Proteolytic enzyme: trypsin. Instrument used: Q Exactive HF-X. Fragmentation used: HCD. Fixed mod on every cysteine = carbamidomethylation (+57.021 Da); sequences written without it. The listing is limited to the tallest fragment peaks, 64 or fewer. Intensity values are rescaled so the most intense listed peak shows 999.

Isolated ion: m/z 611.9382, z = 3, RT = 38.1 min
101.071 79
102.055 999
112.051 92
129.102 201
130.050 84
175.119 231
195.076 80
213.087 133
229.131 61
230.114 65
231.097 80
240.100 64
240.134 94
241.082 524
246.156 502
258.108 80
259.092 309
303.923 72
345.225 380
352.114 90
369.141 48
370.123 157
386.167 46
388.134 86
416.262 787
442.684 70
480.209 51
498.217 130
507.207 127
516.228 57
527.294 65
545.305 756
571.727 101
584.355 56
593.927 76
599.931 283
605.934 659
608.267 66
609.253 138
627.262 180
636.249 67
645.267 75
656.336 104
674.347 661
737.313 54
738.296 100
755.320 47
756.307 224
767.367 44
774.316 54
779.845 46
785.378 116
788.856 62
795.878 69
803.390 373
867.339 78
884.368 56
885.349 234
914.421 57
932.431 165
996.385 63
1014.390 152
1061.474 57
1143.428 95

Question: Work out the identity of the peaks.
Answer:
101.071  a1
102.055  Imm-E
175.119  y1
229.131  y2-17
230.114  a2
231.097  EE-28 internal
240.100  b2-18
241.082  b2-17
246.156  y2
258.108  b2
259.092  EE internal
345.225  y3
369.141  b3-18
370.123  b3-17
388.134  EEE internal
416.262  y4
442.684  b7-18(2+)
498.217  b4-17
507.207  b8-18(2+)
516.228  EEKE internal
527.294  y5-18
545.305  y5
571.727  b9-18(2+)
605.934  prec-18(3+)
627.262  b5-17
636.249  b10-18(2+)
656.336  y6-18
674.347  y6
755.320  b6-18
756.307  b6-17
779.845  y13-18(2+)
785.378  y7-18
788.856  y13(2+)
803.390  y7
884.368  b7-18
885.349  b7-17
914.421  y8-18
932.431  y8
1014.390  b8-17
1061.474  y9
1143.428  b9-17

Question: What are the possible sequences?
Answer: QEEKEEEEEEEAVAR - 99%

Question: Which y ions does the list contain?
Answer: y1, y2, y3, y4, y5, y6, y7, y8, y9 and y13.

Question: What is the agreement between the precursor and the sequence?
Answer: Calc. m/z 611.9377, error +0.9 ppm.

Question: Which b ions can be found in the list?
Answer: b2.